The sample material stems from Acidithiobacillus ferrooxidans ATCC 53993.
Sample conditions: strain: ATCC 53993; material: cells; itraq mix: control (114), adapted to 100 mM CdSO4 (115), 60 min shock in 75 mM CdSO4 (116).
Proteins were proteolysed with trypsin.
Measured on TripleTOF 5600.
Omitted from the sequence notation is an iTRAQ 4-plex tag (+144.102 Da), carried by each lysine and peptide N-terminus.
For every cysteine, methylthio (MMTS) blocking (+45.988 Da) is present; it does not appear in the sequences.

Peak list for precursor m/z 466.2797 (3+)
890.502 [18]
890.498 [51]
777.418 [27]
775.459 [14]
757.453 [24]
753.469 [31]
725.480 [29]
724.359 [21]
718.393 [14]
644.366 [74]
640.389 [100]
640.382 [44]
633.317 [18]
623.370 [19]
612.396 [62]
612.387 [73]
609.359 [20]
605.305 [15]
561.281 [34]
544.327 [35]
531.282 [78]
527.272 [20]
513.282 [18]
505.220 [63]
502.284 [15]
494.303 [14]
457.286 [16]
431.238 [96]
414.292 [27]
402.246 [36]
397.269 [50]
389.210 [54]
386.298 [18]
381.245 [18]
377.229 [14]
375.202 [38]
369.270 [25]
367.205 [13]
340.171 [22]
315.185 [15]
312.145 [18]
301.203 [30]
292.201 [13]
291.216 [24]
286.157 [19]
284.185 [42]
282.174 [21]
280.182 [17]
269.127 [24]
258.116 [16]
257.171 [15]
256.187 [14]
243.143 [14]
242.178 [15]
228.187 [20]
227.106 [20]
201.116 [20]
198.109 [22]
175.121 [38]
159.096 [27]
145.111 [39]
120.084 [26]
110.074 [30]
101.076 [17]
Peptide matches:
1) RIPEILEQVR (prob. 99%)
Mass error: -10.5 ppm; Bond coverage: 7 of 9; Species: Acidithiobacillus ferrooxidans; Observed mass: 1395.817 Da; Stretches of unproven order: P3-E4, Q8-V9
Assignments: 175.121 (y1+); 402.246 (y3+); 531.282 (y4+); 644.366 (y5+); 757.453 (y6+); 301.203 (b1+); 414.292 (b2+); 640.389 (b4+); 753.469 (b5+); 513.282 (y4-H2O+); 397.269 (b2-NH3+); 623.370 (b4-NH3+); 386.298 (a2+); 612.396 (a4+); 725.480 (a5+)